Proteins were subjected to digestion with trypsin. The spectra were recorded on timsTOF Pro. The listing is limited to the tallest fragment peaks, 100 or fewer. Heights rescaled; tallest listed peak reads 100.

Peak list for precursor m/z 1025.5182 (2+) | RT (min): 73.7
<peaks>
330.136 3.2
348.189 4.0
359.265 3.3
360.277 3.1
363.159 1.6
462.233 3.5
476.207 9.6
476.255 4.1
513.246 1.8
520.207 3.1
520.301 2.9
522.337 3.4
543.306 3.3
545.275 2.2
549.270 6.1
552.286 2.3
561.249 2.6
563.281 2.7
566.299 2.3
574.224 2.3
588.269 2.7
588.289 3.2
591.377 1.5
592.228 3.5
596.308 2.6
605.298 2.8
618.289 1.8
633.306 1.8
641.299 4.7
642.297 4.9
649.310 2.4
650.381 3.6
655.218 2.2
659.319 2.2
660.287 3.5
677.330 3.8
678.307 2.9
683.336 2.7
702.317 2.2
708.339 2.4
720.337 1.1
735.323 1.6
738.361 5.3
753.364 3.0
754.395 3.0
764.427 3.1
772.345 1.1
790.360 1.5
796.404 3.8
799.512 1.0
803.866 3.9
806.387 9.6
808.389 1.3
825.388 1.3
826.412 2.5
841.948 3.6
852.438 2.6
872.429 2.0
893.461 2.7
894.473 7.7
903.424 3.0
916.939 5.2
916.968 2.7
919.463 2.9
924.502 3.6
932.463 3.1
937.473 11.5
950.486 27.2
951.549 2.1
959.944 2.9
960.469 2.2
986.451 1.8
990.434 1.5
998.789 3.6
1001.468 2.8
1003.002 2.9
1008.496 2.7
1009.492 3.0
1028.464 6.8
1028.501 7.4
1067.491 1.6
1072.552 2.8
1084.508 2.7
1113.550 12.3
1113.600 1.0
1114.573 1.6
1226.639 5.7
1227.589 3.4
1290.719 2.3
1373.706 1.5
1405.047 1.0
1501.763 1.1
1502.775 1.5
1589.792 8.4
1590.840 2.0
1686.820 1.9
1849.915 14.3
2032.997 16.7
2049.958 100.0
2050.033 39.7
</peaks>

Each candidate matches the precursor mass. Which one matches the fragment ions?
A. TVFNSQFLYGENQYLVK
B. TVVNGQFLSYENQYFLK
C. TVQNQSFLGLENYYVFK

Candidate A: TVFNSQFLYGENQYLVK. Matched ions (b and y): 16 for A, 1 for B and 1 for C.

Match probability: 0.99
Marked peaks:
m/z 348.189: b_3
m/z 359.265: y_3
m/z 462.233: b_4
m/z 522.337: y_4
m/z 549.270: b_5
m/z 650.381: y_5
m/z 659.319: b_6-H2O
m/z 660.287: b_6-NH3
m/z 677.330: b_6
m/z 764.427: y_6
m/z 806.387: b_7-H2O
m/z 893.461: y_7
m/z 916.939: y_15-NH3²⁺
m/z 919.463: b_8-H2O
m/z 937.473: b_8
m/z 950.486: y_8
m/z 1113.550: y_9
m/z 1226.639: y_10
m/z 1373.706: y_11
m/z 1501.763: y_12
m/z 1502.775: y_12 iso1
m/z 1849.915: y_15
m/z 2050.033: prec